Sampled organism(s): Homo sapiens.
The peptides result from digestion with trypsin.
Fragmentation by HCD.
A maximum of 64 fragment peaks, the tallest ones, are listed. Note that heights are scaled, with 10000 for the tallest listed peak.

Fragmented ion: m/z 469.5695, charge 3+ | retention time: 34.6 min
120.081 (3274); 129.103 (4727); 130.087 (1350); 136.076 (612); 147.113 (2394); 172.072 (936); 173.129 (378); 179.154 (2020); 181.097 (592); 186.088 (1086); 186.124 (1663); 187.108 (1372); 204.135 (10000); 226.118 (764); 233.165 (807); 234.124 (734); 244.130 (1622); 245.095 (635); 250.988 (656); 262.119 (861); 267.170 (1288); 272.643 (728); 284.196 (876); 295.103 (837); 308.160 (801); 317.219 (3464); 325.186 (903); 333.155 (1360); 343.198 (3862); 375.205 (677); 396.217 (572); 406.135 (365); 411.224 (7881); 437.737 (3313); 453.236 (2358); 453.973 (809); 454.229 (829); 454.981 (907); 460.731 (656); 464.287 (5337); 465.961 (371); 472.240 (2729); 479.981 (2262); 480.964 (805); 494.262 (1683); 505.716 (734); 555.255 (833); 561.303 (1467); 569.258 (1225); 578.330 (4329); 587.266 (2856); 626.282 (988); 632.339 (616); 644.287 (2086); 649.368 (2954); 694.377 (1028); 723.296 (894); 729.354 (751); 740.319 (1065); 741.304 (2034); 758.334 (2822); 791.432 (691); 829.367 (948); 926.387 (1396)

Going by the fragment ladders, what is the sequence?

Converting the precursor at m/z 469.5695 (3+) to neutral mass gives 1405.687 Da.

The y series goes from the C-terminus, and its starting value is water plus a proton (19.018):
y1 147.113: +128.095 = K
y2 204.135: +57.022 = G
y3 317.219: +113.084 = L/I
y4 464.287: +147.068 = F
y5 578.330: +114.043 = N
y6 649.368: +71.038 = A
Intact peptide (MH+) less the final y ion: 757.33 = a gap that this step does not resolve

Start at 1.007 (a proton) and follow the b series from the N-terminus:
b2 244.130: +243.123 = a gap (could be D + K, or R + S, in either order)
b3 343.198: +99.068 = V
b4 472.240: +129.042 = E
b5 587.266: +115.026 = D
b6 644.287: +57.021 = G
b7 758.334: +114.047 = N
b8 829.367: +71.033 = A

From these steps alone: [243.123]VEDGNANFLGK. Each L may be isoleucine.

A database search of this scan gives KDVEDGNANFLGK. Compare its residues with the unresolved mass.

The gap of 243.123 is KD, calculated 243.122.
Its calculated mass is 1405.684 Da, and the precursor gives 1405.687.

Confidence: very strong, 99%
Ions assigned: {"imm. F": 120.081, "y1-H2O": 129.103, "y1-NH3": 130.087, "y1": 147.113, "internal GN": 172.072, "internal NA": 186.088, "y2-H2O": 186.124, "y2-NH3": 187.108, "y2": 204.135, "b2-H2O": 226.118, "internal NF-CO": 234.124, "b2": 244.130, "internal NF": 262.119, "y3": 317.219, "y6^2+": 325.186, "internal ANF": 333.155, "b3": 343.198, "internal NFL": 375.205, "b4-H2O": 454.229, "y4": 464.287, "b4": 472.240, "y5-NH3": 561.303, "b5-H2O": 569.258, "y5": 578.330, "b5": 587.266, "b6-H2O": 626.282, "y6-NH3": 632.339, "b6": 644.287, "y6": 649.368, "b7-H2O": 740.319, "b7-NH3": 741.304, "b7": 758.334, "b8": 829.367, "b9-NH3": 926.387}